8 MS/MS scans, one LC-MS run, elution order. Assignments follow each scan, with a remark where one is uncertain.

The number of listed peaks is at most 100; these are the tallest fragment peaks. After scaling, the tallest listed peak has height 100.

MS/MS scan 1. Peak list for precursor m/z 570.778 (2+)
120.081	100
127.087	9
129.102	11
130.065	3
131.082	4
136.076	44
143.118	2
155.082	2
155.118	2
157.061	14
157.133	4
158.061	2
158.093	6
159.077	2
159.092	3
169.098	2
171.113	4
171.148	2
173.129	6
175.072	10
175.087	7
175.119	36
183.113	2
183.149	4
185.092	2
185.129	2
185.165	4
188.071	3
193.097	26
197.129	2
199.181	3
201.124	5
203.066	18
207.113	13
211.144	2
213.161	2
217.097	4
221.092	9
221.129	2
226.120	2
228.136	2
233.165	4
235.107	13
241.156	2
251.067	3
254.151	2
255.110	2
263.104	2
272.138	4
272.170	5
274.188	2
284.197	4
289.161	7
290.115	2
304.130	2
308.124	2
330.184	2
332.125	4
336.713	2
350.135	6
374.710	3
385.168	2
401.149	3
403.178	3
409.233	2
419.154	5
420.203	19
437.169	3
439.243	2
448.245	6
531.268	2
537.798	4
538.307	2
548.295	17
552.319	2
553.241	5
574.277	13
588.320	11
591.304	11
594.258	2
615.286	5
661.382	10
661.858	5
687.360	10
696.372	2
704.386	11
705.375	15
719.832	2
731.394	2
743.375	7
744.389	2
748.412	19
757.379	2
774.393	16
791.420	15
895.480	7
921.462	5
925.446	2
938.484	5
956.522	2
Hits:
1. SDFSLK(+43.01)MNR (90%)
Chemical formula: C47H77N15O16S; Backbone bonds with an ion: 7 of 8; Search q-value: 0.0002
Ions assigned:
  120.08 imm(F)
  175.12 y1
  420.20 y3
  203.07 b2
  774.39 y6-NH3
  791.42 y6
  207.11 int. FS-CO
  574.28 y4-NH3
  235.11 int. FS
  591.30 y4
  704.39 y5
  175.07 a2
  687.36 y5-NH3
  289.16 y2
  173.13 int. SL-CO
  350.14 b3
  158.09 y1-NH3
  938.48 y7
  201.12 int. SL
  419.15 b4-H2O
  921.46 y7-NH3
  272.14 y2-NH3
  332.13 b3-H2O
  217.10 int. FS-H2O
  403.18 y3-NH3
  437.17 b4
  183.11 int. SL-H2O
  263.10 int. DF

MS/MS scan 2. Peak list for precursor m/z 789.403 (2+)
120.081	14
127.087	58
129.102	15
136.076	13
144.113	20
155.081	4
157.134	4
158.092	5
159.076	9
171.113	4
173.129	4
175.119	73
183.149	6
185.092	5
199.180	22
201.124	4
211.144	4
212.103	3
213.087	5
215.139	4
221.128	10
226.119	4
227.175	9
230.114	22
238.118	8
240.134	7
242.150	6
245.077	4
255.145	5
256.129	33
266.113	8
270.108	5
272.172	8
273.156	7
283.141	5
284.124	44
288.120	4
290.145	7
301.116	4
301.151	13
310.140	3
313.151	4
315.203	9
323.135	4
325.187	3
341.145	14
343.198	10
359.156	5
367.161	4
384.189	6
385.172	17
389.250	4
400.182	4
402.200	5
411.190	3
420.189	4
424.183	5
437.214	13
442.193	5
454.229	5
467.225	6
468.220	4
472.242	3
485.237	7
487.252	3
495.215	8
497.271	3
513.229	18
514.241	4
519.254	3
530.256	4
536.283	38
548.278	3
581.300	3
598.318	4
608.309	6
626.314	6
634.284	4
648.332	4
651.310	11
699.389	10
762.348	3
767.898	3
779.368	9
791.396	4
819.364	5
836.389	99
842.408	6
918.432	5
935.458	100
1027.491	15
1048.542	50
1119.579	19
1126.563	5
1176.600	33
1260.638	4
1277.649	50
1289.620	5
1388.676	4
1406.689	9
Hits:
1. K(+43.01)ETGAIVGQDVFDR (60%)
2. (+43.01)-KETGAIVGQDVFDR (30%)
Positional isomers that this scan does not fully resolve.
Ions assigned, assuming the first:
  935.46 y8
  836.39 y7
  175.12 y1
  1048.54 y9
  1277.65 y12
  284.12 b2-NH3
  536.28 y4
  1176.60 y11
  230.11 int. TGA
  144.11 a1
  1119.58 y10
  513.23 b5-NH3
  385.17 b3-NH3
  120.08 imm(F)
  437.21 y3
  301.15 b2
  651.31 y5
  343.20 int. TGAI
  159.08 int. TG
  1406.69 y13
  779.37 y6
  273.16 a2
  290.15 y2
  384.19 b3-H2O
  626.31 b6-NH3
  242.15 int. GAI
  283.14 b2-H2O
  918.43 y8-NH3
  270.11 int. ETG-H2O
  819.36 y7-NH3
  402.20 b3
  158.09 y1-NH3
  359.16 int. ETGA
  442.19 b4-NH3
  1388.68 y13-H2O
  288.12 int. ETG
  420.19 y3-NH3
  400.18 int. VGQD
  634.28 y5-NH3
  530.26 b5
  301.12 int. GQD
  212.10 int. TGA-H2O
  519.25 y4-NH3
  762.35 y6-NH3

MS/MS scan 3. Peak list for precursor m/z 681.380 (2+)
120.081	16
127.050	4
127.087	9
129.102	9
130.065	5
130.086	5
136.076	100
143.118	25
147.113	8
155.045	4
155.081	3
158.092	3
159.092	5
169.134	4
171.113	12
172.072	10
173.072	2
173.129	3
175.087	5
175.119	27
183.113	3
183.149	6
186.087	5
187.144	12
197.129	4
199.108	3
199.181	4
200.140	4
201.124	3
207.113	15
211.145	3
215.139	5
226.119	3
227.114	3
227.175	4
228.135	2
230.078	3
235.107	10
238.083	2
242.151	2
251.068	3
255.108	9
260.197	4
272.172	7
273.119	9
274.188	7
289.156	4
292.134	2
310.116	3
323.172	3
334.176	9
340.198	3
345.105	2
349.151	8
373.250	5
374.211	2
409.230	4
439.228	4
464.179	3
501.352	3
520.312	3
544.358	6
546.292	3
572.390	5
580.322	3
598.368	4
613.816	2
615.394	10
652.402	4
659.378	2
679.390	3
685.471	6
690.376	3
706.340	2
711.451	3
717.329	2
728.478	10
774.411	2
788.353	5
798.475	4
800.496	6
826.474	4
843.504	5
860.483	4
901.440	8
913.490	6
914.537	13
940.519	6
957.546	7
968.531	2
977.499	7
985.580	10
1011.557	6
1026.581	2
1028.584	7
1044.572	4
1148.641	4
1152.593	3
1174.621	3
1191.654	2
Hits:
1. GIYANDLAK(+43.01)VVR (90%)
Chemical formula: C60H100N18O18; Backbone bonds with an ion: 9 of 11; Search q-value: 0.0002
Ions assigned:
  136.08 imm(Y)
  175.12 y1
  143.12 a2
  207.11 int. YA-CO
  171.11 b2
  615.39 y5
  235.11 int. YA
  728.48 y6
  334.18 b3
  349.15 int. YAN
  957.55 y8
  274.19 y2
  1028.58 y9
  940.52 y8-NH3
  1011.56 y9-NH3
  544.36 y4
  186.09 int. AN
  843.50 y7
  598.37 y5-NH3
  826.47 y7-NH3
  230.08 int. ND
  1174.62 y10-NH3
  464.18 int. YAND
  158.09 y1-NH3
  711.45 y6-NH3
  1191.65 y10

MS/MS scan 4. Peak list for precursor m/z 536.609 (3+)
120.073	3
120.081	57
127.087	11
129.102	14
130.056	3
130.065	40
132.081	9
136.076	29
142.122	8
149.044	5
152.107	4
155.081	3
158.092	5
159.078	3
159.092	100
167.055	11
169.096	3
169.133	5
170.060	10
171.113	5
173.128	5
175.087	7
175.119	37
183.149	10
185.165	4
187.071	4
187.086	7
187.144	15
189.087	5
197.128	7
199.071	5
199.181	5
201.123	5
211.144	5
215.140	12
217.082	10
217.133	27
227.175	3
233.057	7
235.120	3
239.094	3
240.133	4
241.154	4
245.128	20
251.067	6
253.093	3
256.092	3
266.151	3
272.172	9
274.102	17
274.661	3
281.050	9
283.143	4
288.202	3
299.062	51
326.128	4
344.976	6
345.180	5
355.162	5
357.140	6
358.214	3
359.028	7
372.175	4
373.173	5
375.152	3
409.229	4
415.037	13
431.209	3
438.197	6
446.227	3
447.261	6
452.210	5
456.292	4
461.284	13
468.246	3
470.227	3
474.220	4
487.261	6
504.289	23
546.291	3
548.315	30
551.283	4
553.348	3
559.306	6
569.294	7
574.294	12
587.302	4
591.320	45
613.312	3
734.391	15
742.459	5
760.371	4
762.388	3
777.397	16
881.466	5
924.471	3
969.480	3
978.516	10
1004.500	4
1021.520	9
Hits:
1. LTSEGVPFWSGTK(+43.01)R (90%)
Chemical formula: C72H110N20O22; Backbone bonds with an ion: 9 of 13; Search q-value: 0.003
Ions assigned:
  159.09 imm(W)
  120.08 imm(F)
  591.32 y5
  175.12 y1
  504.29 y4
  274.10 int. SEG
  777.40 y6
  187.14 a2
  574.29 y5-NH3
  215.14 b2
  1021.52 y8
  569.29 b6-H2O
  197.13 b2-H2O
  487.26 y4-NH3
  447.26 y3
  559.31 a6
  158.09 y1-NH3
  373.17 int. SEGV
  587.30 b6
  1004.50 y8-NH3
  760.37 y6-NH3
  375.15 int. TSEG
  256.09 int. SEG-H2O
  470.23 b5-H2O
  924.47 y7
  431.21 b4

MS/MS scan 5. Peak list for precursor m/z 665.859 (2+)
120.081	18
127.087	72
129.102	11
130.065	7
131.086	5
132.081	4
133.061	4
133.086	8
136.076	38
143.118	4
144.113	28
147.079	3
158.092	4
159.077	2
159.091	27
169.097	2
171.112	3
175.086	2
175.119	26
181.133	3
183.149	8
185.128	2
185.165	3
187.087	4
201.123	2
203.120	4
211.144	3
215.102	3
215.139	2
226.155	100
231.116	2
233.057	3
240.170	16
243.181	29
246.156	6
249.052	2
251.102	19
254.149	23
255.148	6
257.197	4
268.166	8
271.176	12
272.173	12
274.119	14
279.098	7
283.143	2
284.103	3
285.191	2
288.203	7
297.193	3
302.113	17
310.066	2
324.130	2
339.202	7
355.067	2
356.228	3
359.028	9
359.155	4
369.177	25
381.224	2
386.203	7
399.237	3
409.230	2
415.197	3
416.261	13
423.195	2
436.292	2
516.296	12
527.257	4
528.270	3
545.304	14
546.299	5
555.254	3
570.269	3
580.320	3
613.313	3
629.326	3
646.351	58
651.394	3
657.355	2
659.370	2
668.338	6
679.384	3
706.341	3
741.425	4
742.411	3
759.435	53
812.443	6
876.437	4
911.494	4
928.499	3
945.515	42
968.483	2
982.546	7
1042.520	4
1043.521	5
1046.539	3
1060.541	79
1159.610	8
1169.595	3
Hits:
1. K(+43.01)VDWLTEQLR (90%)
Chemical formula: C59H95N17O18; Backbone bonds with an ion: 9 of 9
Ions assigned:
  1060.54 y8
  646.35 y5
  759.44 y6
  945.52 y7
  243.18 a2
  144.11 a1
  159.09 imm(W)
  175.12 y1
  369.18 b3-NH3
  254.15 b2-NH3
  302.11 int. DW
  274.12 int. DW-CO
  545.30 y4
  416.26 y3
  271.18 b2
  1159.61 y9
  288.20 y2
  386.20 b3
  668.34 b5-NH3
  1043.52 b8
  158.09 y1-NH3
  359.16 int. TEQ
  741.43 y6-H2O
  415.20 int. DWL
  742.41 y6-NH3
  555.25 b4-NH3
  629.33 y5-NH3
  399.24 y3-NH3
  215.10 int. VD
  215.14 int. LT

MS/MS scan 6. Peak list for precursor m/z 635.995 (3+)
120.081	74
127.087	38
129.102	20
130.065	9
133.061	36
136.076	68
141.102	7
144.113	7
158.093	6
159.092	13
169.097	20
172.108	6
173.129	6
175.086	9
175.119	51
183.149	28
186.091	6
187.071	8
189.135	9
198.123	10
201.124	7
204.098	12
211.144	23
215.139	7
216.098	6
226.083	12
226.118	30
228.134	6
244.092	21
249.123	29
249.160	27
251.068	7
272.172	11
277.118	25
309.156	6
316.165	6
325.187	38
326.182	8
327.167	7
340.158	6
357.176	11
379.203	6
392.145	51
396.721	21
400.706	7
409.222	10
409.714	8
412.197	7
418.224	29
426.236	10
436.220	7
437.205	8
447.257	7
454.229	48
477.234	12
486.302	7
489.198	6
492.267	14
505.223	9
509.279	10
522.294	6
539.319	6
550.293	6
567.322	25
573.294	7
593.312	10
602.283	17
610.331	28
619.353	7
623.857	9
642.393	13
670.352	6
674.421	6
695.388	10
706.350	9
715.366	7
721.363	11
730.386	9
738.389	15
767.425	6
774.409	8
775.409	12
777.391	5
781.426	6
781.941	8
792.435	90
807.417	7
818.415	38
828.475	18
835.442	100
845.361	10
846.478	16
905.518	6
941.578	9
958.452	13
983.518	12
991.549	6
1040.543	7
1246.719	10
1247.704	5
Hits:
1. FEDLPLNELPQTYK(+43.01)R (90%)
Chemical formula: C86H132N22O27; Backbone bonds with an ion: 10 of 14; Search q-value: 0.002
Ions assigned:
  835.44 y6
  120.08 imm(F)
  136.08 imm(Y)
  392.15 b3
  175.12 y1
  454.23 int. PLNE
  818.42 y6-NH3
  325.19 int. PLN
  418.22 y6++
  249.12 a2
  610.33 y4
  277.12 b2
  602.28 b5
  738.39 y5
  958.45 b8
  721.36 y5-NH3
  357.18 int. LNE
  509.28 y3
  409.22 y6-H2O++
  409.71 y6-NH3++
  715.37 b6
  327.17 int. PQT
  436.22 int. TYK(+43.01)
  309.16 int. PQT-H2O
  158.09 y1-NH3

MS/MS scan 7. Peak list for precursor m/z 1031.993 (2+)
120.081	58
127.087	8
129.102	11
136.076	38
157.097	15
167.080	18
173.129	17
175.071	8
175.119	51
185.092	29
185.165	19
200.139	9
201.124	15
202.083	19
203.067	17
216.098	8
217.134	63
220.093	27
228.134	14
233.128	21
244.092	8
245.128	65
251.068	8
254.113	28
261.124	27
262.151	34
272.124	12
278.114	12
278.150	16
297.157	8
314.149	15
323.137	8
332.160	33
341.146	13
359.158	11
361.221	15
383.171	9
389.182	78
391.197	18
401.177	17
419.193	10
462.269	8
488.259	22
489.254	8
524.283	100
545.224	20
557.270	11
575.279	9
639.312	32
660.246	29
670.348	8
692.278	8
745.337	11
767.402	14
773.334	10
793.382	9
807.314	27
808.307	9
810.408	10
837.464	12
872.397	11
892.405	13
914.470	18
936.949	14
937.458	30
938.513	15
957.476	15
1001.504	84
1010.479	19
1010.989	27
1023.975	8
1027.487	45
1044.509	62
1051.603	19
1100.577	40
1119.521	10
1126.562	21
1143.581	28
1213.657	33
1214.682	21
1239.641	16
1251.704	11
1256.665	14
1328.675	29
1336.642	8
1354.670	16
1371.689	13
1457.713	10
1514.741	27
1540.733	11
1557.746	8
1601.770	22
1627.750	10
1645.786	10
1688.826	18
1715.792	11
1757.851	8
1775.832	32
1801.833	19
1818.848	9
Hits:
1. FPSSSGEDLVSFK(+43.01)DYVSR (90%)
Chemical formula: C91H135N23O32; Backbone bonds with an ion: 15 of 17; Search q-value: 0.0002
Ions assigned:
  524.28 y4
  245.13 b2
  217.13 a2
  1044.51 y8
  120.08 imm(F)
  175.12 y1
  1027.49 y8-NH3
  136.08 imm(Y)
  262.15 y2
  332.16 b3
  639.31 y5
  185.09 int. PS
  254.11 int. PSS-H2O
  1143.58 y9
  807.31 b8
  1801.83 b16
  167.08 int. PS-H2O
  391.20 a4
  401.18 b4-H2O
  1239.64 y10-NH3
  1354.67 y11-NH3
  314.15 b3-H2O
  157.10 int. PS-CO
  361.22 y3
  957.48 y7
  1256.67 y10
  1371.69 y11
  892.41 b16-H2O++
  272.12 int. PSS
  359.16 int. PSSS
  1540.73 y13-NH3
  1627.75 y14-NH3
  419.19 b4
  810.41 y6
  1818.85 y16
  793.38 y6-NH3
  175.07 int. SS
  1557.75 y13

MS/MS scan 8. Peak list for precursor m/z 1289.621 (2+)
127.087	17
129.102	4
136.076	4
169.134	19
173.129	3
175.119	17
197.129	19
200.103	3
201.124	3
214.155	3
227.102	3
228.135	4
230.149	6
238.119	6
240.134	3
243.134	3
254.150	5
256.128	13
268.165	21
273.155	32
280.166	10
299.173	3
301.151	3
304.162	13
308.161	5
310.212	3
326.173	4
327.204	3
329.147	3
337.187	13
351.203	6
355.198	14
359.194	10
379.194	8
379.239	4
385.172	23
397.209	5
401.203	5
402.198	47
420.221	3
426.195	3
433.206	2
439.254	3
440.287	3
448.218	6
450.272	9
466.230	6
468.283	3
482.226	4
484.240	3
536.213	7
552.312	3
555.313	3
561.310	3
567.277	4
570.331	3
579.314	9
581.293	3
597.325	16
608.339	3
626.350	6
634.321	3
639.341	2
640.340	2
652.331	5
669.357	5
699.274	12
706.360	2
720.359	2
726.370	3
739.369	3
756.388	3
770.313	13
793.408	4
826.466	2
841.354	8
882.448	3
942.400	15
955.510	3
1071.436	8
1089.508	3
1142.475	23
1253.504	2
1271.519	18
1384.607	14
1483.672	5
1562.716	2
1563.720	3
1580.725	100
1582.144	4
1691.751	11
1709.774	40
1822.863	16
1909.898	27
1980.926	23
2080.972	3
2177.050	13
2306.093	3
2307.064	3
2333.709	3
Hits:
1. TK[+43.0058]EPVASIEPVLEAETAAYCEER (40%)
Ions assigned:
  1580.73 y14
  402.20 b3
  1709.77 y15
  273.16 b2
  1909.90 y17
  1980.93 y18
  385.17 b3-NH3
  1142.48 y10
  268.17 int. PVA
  169.13 int. PV-CO
  197.13 int. PV
  1271.52 y11
  175.12 y1
  597.33 int. PVASIE
  1822.86 y16
  942.40 y8
  355.20 int. PVAS
  1384.61 y12
  256.13 b2-NH3
  2177.05 y20
  304.16 y2
  770.31 y6
  699.27 y5
  1691.75 y15-H2O
  841.35 y7
  1071.44 y9
  536.21 y4
  652.33 b6-NH3
  401.20 int. ASIE
  669.36 b6
  1483.67 y13
  308.16 int. EPV-H2O
  397.21 int. EPVA
  326.17 int. EPV
  136.08 imm(Y)
  482.23 b4-NH3
  301.15 int. K[+43.0058]E
  739.37 b7-NH3
  439.25 int. IEPV
  201.12 int. SI
  310.21 int. PVL
  468.28 int. PVASI
  2306.09 y21
  243.13 int. IE
  227.10 int. EP
  1563.72 y14-NH3
  581.29 b5-NH3
  756.39 b7
  173.13 int. SI-CO
  433.21 y3
  1562.72 y14-H2O
  1253.50 y11-H2O

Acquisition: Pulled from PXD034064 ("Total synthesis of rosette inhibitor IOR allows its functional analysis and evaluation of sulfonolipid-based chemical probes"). The study examines the function and protein binding partners of the bacterial sulfonolipid IOR-1A, an inhibitor of rosette formation in the choanoflagellate Salpingoeca rosetta. Synthetic photoaffinity IOR probes were applied to live cells or lysates of S. rosetta and of the bacteria Algoriphagus machipongonensis and Echinicola pacifica. After UV crosslinking, probe-bound proteins were enriched and identified by chemical proteomics. Photoaffinity probe (7.5 µM) labelling with UV crosslinking, then click chemistry to biotin-TAMRA. Streptavidin enrichment with on-bead trypsin/Lys-C digestion, or in-gel digestion. Nano-LC on a 50 cm C18 column, DDA on Q Exactive Plus/HF. Digestion enzyme: trypsin.